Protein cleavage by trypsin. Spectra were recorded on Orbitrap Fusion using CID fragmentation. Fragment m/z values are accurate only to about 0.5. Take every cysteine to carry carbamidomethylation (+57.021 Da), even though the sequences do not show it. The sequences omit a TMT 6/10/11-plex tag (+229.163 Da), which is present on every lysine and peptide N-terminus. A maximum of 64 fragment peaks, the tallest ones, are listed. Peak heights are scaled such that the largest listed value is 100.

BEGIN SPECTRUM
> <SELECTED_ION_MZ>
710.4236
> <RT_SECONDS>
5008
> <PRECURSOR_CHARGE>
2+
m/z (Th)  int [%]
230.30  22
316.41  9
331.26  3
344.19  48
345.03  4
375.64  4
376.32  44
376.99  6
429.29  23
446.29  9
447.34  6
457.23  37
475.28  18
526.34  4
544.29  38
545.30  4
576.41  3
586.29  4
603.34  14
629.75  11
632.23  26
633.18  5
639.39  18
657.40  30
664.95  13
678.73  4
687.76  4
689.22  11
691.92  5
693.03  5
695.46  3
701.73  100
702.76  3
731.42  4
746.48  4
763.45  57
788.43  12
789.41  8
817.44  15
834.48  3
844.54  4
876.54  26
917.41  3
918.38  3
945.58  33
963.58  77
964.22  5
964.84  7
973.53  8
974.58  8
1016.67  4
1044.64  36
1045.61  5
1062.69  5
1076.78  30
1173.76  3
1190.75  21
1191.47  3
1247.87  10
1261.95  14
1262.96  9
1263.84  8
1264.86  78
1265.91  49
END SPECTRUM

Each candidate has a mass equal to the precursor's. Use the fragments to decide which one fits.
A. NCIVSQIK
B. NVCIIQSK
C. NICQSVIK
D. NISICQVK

Best fit: D
b and y ions matched to peaks: 4 for A, 6 for B, 6 for C and 14 for D.

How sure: high
Fragment matches: 701.73 is parent-H2O++, 963.58 is y6, 763.45 is y4, 344.19 is b1, 376.32 is y1, 544.29 is b3, 457.23 is b2, 1044.64 is b7, 945.58 is b6, 1076.78 is y7, 657.40 is b4, 876.54 is y5, 429.29 is a2, 639.39 is b4-H2O, 475.28 is y2, 817.44 is b5, 603.34 is y3, 1045.61 is b7 isotope, 526.34 is b3-H2O, 545.30 is b3 isotope, 746.48 is y4-NH3, 586.29 is y3-NH3, 1016.67 is a7